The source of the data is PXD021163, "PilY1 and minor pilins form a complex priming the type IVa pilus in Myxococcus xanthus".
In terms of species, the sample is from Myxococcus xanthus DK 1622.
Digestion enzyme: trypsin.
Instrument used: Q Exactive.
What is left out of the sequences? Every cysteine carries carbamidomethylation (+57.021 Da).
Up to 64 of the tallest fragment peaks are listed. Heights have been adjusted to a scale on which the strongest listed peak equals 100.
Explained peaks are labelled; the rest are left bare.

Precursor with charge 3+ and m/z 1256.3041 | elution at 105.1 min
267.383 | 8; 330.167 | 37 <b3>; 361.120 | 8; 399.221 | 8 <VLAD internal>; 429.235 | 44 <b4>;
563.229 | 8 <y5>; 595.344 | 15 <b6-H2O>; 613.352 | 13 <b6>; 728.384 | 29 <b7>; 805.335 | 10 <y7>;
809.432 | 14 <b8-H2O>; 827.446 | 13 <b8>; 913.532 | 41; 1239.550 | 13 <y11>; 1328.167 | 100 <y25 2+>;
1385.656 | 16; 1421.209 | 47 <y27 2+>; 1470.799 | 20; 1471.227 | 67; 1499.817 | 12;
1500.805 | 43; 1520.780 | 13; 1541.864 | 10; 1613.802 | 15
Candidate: TVEVLADVVGEPSPALRPGALVELDFSTVNQADDDK
Estimated confidence: 0.90
Precursor mass error: -1.2 ppm; Bond coverage: 10 of 35; Source protein: Efflux transporter, RND family, MFP subunit (MXAN_2968, Q1D846); Position in protein: 267-302; Neutral mass: 3765.890 Da